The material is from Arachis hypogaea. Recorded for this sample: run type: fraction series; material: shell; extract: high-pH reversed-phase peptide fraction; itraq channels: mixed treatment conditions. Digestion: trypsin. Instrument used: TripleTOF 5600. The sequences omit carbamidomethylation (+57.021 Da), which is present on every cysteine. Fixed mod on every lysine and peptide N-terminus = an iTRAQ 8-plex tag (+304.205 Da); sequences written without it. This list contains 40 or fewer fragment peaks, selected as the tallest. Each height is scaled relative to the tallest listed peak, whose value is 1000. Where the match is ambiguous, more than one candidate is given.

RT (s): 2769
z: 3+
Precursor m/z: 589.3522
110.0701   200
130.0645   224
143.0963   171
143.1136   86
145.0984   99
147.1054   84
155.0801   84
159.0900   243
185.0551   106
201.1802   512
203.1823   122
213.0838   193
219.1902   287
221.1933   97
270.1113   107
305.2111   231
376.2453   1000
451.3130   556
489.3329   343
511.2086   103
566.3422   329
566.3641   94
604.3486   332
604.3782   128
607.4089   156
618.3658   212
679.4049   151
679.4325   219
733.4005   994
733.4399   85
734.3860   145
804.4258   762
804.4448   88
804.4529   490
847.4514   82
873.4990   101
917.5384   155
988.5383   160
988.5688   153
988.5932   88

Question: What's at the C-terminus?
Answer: Lysine, i.e. K.

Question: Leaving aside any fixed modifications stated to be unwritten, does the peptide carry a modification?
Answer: No, nothing to report.

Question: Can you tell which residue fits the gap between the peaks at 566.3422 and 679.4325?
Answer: The gap equals 113.0903 and corresponds to leucine or isoleucine (L/I), which has a residue mass of 113.0841.

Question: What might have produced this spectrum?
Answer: {"ALEDAIAVLDK": "99%"}

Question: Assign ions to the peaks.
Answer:
- 376.25: b(1)
- 733.40: b(4)
- 451.31: y(1)
- 489.33: b(2)
- 566.34: y(2)
- 305.21: tag ion
- 679.43: y(3)
- 618.37: b(3)
- 917.54: b(6)
- 988.57: b(7)
- 804.44: b(5)